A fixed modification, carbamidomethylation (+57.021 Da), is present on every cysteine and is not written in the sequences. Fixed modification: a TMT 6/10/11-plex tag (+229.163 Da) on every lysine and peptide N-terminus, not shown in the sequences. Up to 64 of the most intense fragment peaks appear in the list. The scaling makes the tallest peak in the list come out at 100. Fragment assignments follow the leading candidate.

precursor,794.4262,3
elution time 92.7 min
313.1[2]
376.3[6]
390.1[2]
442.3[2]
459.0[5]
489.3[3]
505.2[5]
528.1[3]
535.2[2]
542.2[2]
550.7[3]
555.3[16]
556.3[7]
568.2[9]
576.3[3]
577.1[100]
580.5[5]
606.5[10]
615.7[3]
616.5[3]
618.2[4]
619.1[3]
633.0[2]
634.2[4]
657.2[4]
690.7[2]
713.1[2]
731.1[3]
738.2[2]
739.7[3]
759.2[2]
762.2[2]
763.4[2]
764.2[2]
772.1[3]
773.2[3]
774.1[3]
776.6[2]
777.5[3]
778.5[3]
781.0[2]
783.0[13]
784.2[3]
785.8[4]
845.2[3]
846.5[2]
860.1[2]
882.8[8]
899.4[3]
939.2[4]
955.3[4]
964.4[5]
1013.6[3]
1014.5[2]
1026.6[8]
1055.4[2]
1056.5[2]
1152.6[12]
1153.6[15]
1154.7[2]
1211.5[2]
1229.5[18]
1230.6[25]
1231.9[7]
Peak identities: [(390.1, "y3 +NTR"), (505.2, "y4 +D"), (618.2, "y5 +L"), (1152.6, "y10"), (577.1, "y10²⁺"), (442.3, "b2 +LV"), (555.3, "b3 +L"), (1013.6, "b7"), (1229.5, "b9 +SE"), (606.5, "b9-H2O²⁺"), (568.2, "y10-NH3²⁺ or y10-H2O²⁺"), (556.3, "b3 iso1"), (1014.5, "b7 iso1")]
Best match: LVLPMDDSEPPLNLLDNTR
Assignment confidence: almost certain, 99%
Molecular formula: C101[13C]4H174N25[15N]O34S | Mass error: +2.4 ppm | Bond coverage: 7 of 18 | Measured neutral mass: 2380.257 Da | Order taken from the database: L1-V2, P4-D7, S8-E9, P10-L14, N17-R19

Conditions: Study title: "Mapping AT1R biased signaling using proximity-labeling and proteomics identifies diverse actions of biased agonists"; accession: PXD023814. Taxon: Homo sapiens. Experimental condition: material: cells (streptavidin-enriched proximity-labeled proteins); genotype: doxycycline-inducible AT1R-APEX overexpression; extract: biotin-streptavidin enrichment; method: TMT multiplexed labeling, Orbitrap. The digestion used trypsin. The data were collected using CID fragmentation. Fragment m/z values are accurate only to about 0.5.